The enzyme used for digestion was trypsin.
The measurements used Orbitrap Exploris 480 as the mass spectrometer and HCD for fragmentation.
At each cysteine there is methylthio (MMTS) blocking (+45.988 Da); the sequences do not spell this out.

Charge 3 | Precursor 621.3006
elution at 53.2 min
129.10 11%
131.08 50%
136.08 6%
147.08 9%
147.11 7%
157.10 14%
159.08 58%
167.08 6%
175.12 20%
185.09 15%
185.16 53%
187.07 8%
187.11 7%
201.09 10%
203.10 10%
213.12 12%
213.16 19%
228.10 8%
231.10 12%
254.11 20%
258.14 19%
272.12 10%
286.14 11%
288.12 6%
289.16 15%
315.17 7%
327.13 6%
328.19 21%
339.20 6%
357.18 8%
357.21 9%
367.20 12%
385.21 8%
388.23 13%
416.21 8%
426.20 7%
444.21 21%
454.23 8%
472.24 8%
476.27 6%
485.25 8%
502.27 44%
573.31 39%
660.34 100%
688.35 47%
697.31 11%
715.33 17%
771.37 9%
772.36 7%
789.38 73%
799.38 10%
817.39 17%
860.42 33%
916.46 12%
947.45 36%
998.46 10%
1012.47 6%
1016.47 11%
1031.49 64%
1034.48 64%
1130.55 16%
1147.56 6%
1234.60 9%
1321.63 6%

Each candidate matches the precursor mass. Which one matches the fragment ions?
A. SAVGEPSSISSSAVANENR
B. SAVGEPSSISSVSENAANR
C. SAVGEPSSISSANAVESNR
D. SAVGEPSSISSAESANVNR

D, i.e. SAVGEPSSISSAESANVNR. Count the b and y ions that match: 13 for A, 13 for B, 14 for C and 18 for D.

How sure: almost certain
Annotated peaks:
175.12	y1
289.16	y2
388.23	y3
502.27	y4
573.31	y5
660.34	y6
789.38	y7
860.42	y8
947.45	y9
1034.48	y10
1147.56	y11
1234.60	y12
1321.63	y13
159.08	b2
258.14	b3
315.17	b4
444.21	b5
715.33	b8
485.25	y4-NH3
771.37	y7-H2O
772.36	y7-NH3
1016.47	y10-H2O
426.20	b5-H2O
697.31	b8-H2O
131.08	a2
416.21	a5
129.10	int(VG-CO)
157.10	int(VG)
167.08	int(PS-H2O)
185.09	int(PS)
187.07	int(GE)
201.09	int(AE)
254.11	int(PSS-H2O)
272.12	int(PSS)
286.14	int(VGE)
288.12	int(SAE)
385.21	int(PSSI)
472.24	int(PSSIS)